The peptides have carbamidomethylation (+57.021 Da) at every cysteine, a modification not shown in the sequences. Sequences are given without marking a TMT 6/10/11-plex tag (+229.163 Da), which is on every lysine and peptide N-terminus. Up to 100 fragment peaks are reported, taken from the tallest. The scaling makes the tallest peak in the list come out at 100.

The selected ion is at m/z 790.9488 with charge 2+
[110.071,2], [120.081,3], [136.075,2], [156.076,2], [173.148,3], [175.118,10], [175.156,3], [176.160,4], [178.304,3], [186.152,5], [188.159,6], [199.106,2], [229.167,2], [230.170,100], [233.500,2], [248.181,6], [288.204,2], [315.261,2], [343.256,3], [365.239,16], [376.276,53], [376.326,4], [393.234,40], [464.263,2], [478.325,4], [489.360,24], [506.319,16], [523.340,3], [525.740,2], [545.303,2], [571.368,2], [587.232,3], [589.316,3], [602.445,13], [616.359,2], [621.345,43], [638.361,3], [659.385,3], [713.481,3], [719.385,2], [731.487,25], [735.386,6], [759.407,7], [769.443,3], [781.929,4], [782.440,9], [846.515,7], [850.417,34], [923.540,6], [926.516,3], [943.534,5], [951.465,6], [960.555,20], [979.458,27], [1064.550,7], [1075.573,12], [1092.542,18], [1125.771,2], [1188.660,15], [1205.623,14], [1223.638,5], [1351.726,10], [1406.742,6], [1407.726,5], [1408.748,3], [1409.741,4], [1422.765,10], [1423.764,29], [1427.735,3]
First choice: YLDNDELLK
Confidence: almost certain
Mods: only the fixed ones; Formula: C66[13C]8H119N13[15N]2O22; Calculated mass: 1579.8863 Da; Precursor mass error: -2.1 ppm; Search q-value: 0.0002; Neutral mass: 1579.883 Da
Assignments:
| m/z | ion |
|---|---|
| 136.075 | immonium Y |
| 230.170 | whole tag |
| 365.239 | a1+ |
| 376.276 | y1+ |
| 393.234 | b1+ |
| 478.325 | a2+ |
| 489.360 | y2+ |
| 506.319 | b2+ |
| 602.445 | y3+ |
| 621.345 | b3+ |
| 713.481 | y4-H2O+ |
| 731.487 | y4+ |
| 735.386 | b4+ |
| 782.440 | prec-NH3++ |
| 846.515 | y5+ |
| 850.417 | b5+ |
| 943.534 | y6-NH3+ |
| 951.465 | a6+ |
| 960.555 | y6+ |
| 979.458 | b6+ |
| 1064.550 | a7+ |
| 1092.542 | b7+ |
| 1188.660 | y8+ |
| 1205.623 | b8+ |

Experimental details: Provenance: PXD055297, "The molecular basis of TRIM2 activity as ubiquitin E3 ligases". The study's record names Homo sapiens and Mus musculus. Recorded for this sample: method: TMT isobaric labelling, high pH reversed-phase fractionation, nanoLC-MS/MS DDA; fraction: fraction 10. The peptides come from proteins digested with trypsin. Method used for fragmentation: HCD.